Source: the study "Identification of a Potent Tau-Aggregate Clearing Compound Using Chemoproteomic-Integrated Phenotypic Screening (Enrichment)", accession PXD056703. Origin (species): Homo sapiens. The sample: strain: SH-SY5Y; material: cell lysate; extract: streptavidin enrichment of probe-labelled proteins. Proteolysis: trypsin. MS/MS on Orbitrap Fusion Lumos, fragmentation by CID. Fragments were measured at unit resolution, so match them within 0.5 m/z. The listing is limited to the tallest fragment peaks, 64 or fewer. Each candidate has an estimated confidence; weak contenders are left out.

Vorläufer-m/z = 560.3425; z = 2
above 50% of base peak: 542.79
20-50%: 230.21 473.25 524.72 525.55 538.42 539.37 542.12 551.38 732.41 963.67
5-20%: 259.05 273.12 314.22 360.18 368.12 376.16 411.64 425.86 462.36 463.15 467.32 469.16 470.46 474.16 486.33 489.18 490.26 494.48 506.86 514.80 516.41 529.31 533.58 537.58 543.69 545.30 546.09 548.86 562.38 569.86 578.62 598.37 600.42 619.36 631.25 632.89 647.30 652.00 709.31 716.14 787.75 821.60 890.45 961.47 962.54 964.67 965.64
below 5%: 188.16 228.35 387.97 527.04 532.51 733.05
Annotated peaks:
mz,ion
376.16,y1+ +K(+229.16)
473.25,y2+ +P
631.25,y4+ +AS
732.41,y5+ +T
489.18,b3+ +(+229.16)-GTT
647.30,b5+ +AS
259.05,a1+
360.18,a2+
551.38,precursor-H2O++
Rank 1: (+229.16)-GTTASPK(+229.16) (75%)